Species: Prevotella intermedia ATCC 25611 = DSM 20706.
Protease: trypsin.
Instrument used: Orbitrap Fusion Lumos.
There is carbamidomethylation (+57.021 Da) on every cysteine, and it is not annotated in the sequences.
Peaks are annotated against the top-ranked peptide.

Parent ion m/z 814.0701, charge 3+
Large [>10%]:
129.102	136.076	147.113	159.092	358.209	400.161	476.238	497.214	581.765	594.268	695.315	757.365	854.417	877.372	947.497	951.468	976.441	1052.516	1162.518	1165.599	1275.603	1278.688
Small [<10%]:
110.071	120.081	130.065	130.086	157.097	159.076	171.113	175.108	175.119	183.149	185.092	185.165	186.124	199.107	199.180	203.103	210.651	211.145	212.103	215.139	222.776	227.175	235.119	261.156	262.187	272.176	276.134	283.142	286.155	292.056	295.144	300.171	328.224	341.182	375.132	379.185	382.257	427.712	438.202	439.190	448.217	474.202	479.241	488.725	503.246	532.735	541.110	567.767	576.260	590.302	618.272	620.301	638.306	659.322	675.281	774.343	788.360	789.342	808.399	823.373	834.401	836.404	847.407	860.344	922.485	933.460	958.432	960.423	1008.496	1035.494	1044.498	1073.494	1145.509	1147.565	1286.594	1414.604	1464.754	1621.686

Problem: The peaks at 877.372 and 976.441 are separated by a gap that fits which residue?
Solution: A gap of 99.069 fits valine (V), residue mass 99.068.

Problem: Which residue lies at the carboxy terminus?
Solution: Lysine (K)

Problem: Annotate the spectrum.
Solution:
y1 +K: 147.113
y2 +N: 261.156
y3 +P: 358.209
y5 +FD: 620.301
y6 +H: 757.365
y6++: 379.185
y7 +P: 854.417
y7++: 427.712
y8 +P: 951.468
y8++: 476.238
y9 +T: 1052.516
y10 +I: 1165.599
y11 +I: 1278.688
y12 +W: 1464.754
b2 +TT: 203.103
b5 +DGK: 503.246
b6 +D: 618.272
b8 +MQ: 877.372
b8++: 439.190
b9 +V: 976.441
b9++: 488.725
b10 +W: 1162.518
b10++: 581.765
b11 +I: 1275.603
b11++: 638.306
y1-H2O: 129.102
y1-NH3: 130.086
y3-NH3: 341.182
y7-H2O: 836.404
y8-H2O: 933.460
y9-NH3: 1035.494
b2-H2O: 185.092
b8-NH3: 860.344
b9-H2O: 958.432
a2: 175.108
precursor-NH3+++: 808.399
TP-CO internal: 171.113
GK internal: 186.124
TP internal: 199.107
II-CO internal: 199.180
PN internal: 212.103
IT internal: 215.139
II internal: 227.175
PH internal: 235.119
WI-CO internal: 272.176
VW internal: 286.155
WI internal: 300.171
IIT internal: 328.224
DMQ internal: 375.132
HFD internal: 400.161
DMQV internal: 474.202
PPHF internal: 479.241
PHFD internal: 497.214
PPHFD internal: 594.268
imm H: 110.071
imm F: 120.081
imm W: 159.092

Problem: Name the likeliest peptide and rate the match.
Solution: TTDGKDMQVWIITPPHFDPNK (confidence 99%)